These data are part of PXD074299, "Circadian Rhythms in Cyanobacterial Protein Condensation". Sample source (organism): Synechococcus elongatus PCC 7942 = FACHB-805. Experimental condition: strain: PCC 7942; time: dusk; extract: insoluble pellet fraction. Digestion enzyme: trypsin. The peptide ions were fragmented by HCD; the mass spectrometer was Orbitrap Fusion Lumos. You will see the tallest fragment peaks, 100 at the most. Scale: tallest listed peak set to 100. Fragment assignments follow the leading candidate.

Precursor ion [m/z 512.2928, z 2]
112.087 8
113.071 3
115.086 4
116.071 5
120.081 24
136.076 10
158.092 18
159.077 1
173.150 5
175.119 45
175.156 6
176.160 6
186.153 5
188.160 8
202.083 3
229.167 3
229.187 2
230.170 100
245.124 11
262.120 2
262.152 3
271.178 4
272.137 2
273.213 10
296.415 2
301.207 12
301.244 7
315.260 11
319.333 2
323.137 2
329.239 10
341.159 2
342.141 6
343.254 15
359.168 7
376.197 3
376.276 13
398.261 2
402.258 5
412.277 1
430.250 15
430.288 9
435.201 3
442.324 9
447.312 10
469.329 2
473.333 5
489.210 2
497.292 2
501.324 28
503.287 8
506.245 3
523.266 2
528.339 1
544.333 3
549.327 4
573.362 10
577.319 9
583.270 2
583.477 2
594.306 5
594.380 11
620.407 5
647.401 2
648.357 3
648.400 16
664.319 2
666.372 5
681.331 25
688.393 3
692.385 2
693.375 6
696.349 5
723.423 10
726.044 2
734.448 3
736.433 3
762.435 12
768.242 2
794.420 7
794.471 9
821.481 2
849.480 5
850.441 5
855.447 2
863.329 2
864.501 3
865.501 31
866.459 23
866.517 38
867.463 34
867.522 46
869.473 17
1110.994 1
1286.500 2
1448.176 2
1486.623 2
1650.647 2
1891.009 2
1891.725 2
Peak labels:
  175.12 y1 +R
  262.15 y2 +S
  376.20 y3 +N
  523.27 y4 +F
  594.31 y5 +A
  681.33 y6 +S
  343.25 b1 +[TMT6plex]-I
  430.29 b2 +S
  501.32 b3 +A
  648.40 b4 +F
  762.44 b5 +N
  849.48 b6 +S
  158.09 y1-NH3
  245.12 y2-NH3
  359.17 y3-NH3
  506.25 y4-NH3
  664.32 y6-NH3
  412.28 b2-H2O
  315.26 a1
  473.33 a3
  620.41 a4
  734.45 a5
  821.48 a6
  503.29 precursor-H2O++
  112.09 immonium R-NH3
  120.08 immonium F
  230.17 whole tag
What it could be: {"[TMT6plex]-ISAFNSR": "99%"}
Modifications: a TMT 6/10/11-plex tag on the N-terminus
Monoisotopic mass: 1022.5712 Da
Precursor error: -0.1 ppm
Protein match: LL-diaminopimelate aminotransferase (dapL, Q31PY6)
Organism: Synechococcus elongatus
Observed mass: 1022.571 Da
Order taken from the database: none